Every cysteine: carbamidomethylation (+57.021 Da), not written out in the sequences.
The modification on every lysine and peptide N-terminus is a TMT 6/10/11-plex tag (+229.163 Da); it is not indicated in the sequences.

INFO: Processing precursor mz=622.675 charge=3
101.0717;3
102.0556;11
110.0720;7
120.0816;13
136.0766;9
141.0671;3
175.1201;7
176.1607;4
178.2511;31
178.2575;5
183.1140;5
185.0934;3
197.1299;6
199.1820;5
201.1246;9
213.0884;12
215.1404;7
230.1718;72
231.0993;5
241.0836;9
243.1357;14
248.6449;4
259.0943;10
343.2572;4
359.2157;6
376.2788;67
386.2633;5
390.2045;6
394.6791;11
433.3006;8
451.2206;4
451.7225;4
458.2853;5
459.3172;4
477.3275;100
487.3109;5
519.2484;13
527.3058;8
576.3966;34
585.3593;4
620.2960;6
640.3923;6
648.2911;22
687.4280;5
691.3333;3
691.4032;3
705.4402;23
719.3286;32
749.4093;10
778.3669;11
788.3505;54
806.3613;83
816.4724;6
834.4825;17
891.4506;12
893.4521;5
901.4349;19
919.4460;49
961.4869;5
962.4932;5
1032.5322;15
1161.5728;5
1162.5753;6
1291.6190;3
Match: CEEASLLEEVTK
Confidence: confident
Mods: only the fixed ones
Explained intensity: 77%
Bond coverage: 11 of 11
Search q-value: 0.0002
Organism: Desulfitobacterium hafniense
Measured neutral mass: 1865.003 Da
Order taken from the database: none
Fragment assignments: 376.2788 -> y1+, 477.3275 -> y2+, 576.3966 -> y3+, 705.4402 -> y4+, 834.4825 -> y5+, 390.2045 -> b1+, 519.2484 -> b2+, 648.2911 -> b3+, 719.3286 -> b4+, 806.3613 -> b5+, 919.4460 -> b6+, 1032.5322 -> b7+, 1161.5728 -> b8+, 459.3172 -> y2-H2O+, 687.4280 -> y4-H2O+, 816.4724 -> y5-H2O+, 788.3505 -> b5-H2O+, 901.4349 -> b6-H2O+, 620.2960 -> a3+, 691.3333 -> a4+, 778.3669 -> a5+, 891.4506 -> a6+, 183.1140 -> internal SL-H2O, 201.1246 -> internal SL, 215.1404 -> internal LE-CO, 231.0993 -> internal EE-CO, 241.0836 -> internal EE-H2O, 243.1357 -> internal LE, 259.0943 -> internal EE, 102.0556 -> imm. E, 230.1718 -> tag ion, 1162.5753 -> b8+ isotope

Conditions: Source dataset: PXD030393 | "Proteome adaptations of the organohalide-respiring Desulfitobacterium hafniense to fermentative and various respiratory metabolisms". Sample source (organism): Desulfitobacterium hafniense DCB-2. Conditions of this sample: strain: DCB-2; material: cells; extract: OFF-Gel peptide fraction; fraction: 01. Proteolysis: trypsin. Measured on Orbitrap Fusion Lumos (HCD).